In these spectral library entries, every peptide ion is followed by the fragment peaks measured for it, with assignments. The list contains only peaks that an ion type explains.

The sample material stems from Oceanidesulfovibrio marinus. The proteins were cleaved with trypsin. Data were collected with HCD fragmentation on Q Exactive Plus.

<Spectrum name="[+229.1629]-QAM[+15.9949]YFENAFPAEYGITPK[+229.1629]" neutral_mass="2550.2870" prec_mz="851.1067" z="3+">
<mz>120.081 136.076 141.102 169.097 230.170 244.092 277.117 298.139 376.275 429.266 445.207 461.202 473.328 518.224 556.365 574.375 576.300 602.842 687.460 739.364 744.481 886.432 907.544 1015.477 1036.588 1129.517 1136.558 1200.554 1204.676 1283.626 1347.623</mz>
<int>0.41 0.12 0.08 0.23 0.19 0.04 0.04 0.42 0.35 0.04 0.04 0.09 1.00 0.08 0.04 0.41 0.10 0.07 0.09 0.15 0.28 0.09 0.12 0.07 0.05 0.07 0.06 0.17 0.18 0.07 0.26</int>
<annotation>"imm(F)" "imm(Y)" "int(PA-CO)" "int(PA)" "cleaved tag" "int(EN)" "int(FE)" "int(PAE)" "y1" "b2" "int(FPAE)" "int(PAEY)" "y2" "int(PAEYG)" "y3-H2O" "y3" "b3" "y9++" "y4" "b4" "y5" "b5" "y6" "b6" "y7" "b7" "b8-CH4SO" "b8" "y9" "b9-CH4SO" "b9"</annotation>
</Spectrum>
Conf.: 99%

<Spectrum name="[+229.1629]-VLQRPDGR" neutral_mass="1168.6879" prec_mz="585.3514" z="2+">
<mz>112.087 157.108 158.092 175.119 215.114 230.170 232.140 301.243 329.238 444.220 469.782 498.295 576.346 726.483 938.561</mz>
<int>0.07 0.06 0.06 0.33 0.03 0.25 0.75 0.04 0.07 0.04 0.07 0.19 1.00 0.04 0.29</int>
<annotation>"imm(R-NH3)" "y1-H2O" "y1-NH3" "y1" "y2-NH3" "cleaved tag" "y2" "a1" "b1" "y4" "b6++" "b7++" "p-H2O++" "b4" "b6"</annotation>
</Spectrum>
Conf.: 90%

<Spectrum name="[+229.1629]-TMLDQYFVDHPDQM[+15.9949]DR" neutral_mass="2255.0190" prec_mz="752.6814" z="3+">
<mz>101.071 110.071 120.081 136.076 158.092 175.119 225.098 230.170 244.092 253.093 276.101 290.145 331.217 352.161 362.171 389.163 425.693 448.687 457.692 462.257 501.241 515.205 532.739 564.739 565.240 575.341 616.268 680.267 690.369 713.321 731.347 740.358 740.862 746.678 747.010 777.319 818.427 846.397 850.378 914.378 953.497 965.403 981.491 1029.404 1064.476 1211.542 1227.626 1342.654</mz>
<int>0.08 0.98 0.80 1.00 0.05 0.48 0.17 0.14 0.08 0.15 0.10 0.05 0.09 0.05 0.06 0.11 0.14 0.08 0.20 0.17 0.19 0.05 0.05 0.06 0.19 0.17 0.05 0.07 0.47 0.72 0.77 0.10 0.10 0.06 0.10 0.65 0.67 0.07 0.22 0.15 0.06 0.17 0.46 0.10 0.09 0.06 0.08 0.36</int>
<annotation>"imm(Q)" "imm(H)" "imm(F)" "imm(Y)" "y1-NH3" "y1" "int(DH-CO)" "cleaved tag" "int(DQ)" "int(DH)" "int(QM[+15.9949])" "y2" "b1" "int(VDH)" "int(FVD)" "y6++" "y7-CH4SO++" "y7-H2O++" "y7++" "b2" "y4-CH4SO" "y8++" "y9-CH4SO++" "y9++" "y4" "b3" "y5-CH4SO" "y5" "b4" "y6-CH4SO" "p-CH4SO+++" "b10++" "b10++ isotope" "p-H2O+++" "p-NH3+++" "y6" "b5" "b12++" "y7-CH4SO" "y7" "a6" "y8-CH4SO" "b6" "y8" "y9-CH4SO" "y10-CH4SO" "b8" "b9"</annotation>
</Spectrum>
Conf.: 99%

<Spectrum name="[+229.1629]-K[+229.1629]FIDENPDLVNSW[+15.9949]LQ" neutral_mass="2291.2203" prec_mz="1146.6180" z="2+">
<mz>147.076 202.082 213.087 230.170 260.160 288.170 290.113 316.165 326.170 386.146 403.197 404.156 425.239 444.223 462.234 517.242 539.283 587.428 651.877 709.390 734.496 757.426 765.932 806.958 815.467 847.580 863.981 872.488 907.000 916.005 962.609 1008.038 1017.042 1073.585 1091.652 1137.614 1205.694 1417.773 1530.854 1629.926 1743.966</mz>
<int>0.18 0.04 0.05 0.16 0.30 0.10 0.12 0.08 0.06 0.09 0.06 0.19 0.05 0.09 0.07 0.09 0.05 0.14 0.06 1.00 0.06 0.04 0.85 0.06 0.71 0.09 0.05 0.45 0.23 0.20 0.29 0.28 0.12 0.06 0.12 0.04 0.38 0.17 0.13 0.16 0.05</int>
<annotation>"y1" "int(NS)" "int(PD)" "cleaved tag" "y2" "int(W[+15.9949]L-CO)" "int(SW[+15.9949])" "int(W[+15.9949]L)" "int(PDL)" "int(NSW[+15.9949]-H2O)" "int(SW[+15.9949]L)" "int(NSW[+15.9949])" "int(PDLV)" "y3-H2O" "y3" "int(NSW[+15.9949]L)" "int(PDLVN)" "b1" "b7++" "b8++" "b2" "b9-NH3++" "b9++" "b10-NH3++" "b10++" "b3" "b11-NH3++" "b11++" "b12-H2O++" "b12++" "b4" "b13-H2O++" "b13++" "b14++" "b5" "p-H2O++" "b6" "b8" "b9" "b10" "b11"</annotation>
</Spectrum>
Conf.: 90%